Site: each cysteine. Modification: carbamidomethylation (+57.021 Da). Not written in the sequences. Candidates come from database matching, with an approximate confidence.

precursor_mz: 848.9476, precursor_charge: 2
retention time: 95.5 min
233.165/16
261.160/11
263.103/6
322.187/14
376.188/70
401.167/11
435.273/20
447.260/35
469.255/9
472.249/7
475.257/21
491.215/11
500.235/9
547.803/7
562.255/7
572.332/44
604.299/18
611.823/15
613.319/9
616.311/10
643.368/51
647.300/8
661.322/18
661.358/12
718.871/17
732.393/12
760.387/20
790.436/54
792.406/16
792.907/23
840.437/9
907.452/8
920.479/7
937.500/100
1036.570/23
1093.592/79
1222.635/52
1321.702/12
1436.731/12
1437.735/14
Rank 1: LFDVEGVFFAHLFR
Match confidence: 99%
Elemental formula: C84H117N19O19
Precursor error: +2.0 ppm
Observed mass: 1695.881 Da
Order taken from the database: F13-R14
Peak annotations: a(2) (233.165) | b(2) (261.160) | int FD (263.103) | y(2) (322.187) | b(3) (376.188) | int DVEG (401.167) | y(3) (435.273) | a(4) (447.260) | y(7)++ (469.255) | b(4) (475.257) | int FDVE (491.215) | y(4) (572.332) | b(5) (604.299) | y(10)++ (611.823) | y(5) (643.368) | b(6) (661.322) | y(11)++ (661.358) | y(12)++ (718.871) | a(7) (732.393) | b(7) (760.387) | y(6) (790.436) | y(13)++ (792.406) | y(13)++ isotope (792.907) | prec-NH3++ (840.437) | b(8) (907.452) | y(7)-NH3 (920.479) | y(7) (937.500) | y(8) (1036.570) | y(9) (1093.592) | y(10) (1222.635) | y(11) (1321.702) | y(12) (1436.731) | y(12) isotope (1437.735)

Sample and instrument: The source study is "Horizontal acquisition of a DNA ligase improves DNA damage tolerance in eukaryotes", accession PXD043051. The biological source of the sample is Adineta vaga. Sample details: material: whole animal soluble protein extract. Digestion was done with trypsin. Spectra were acquired on timsTOF Pro.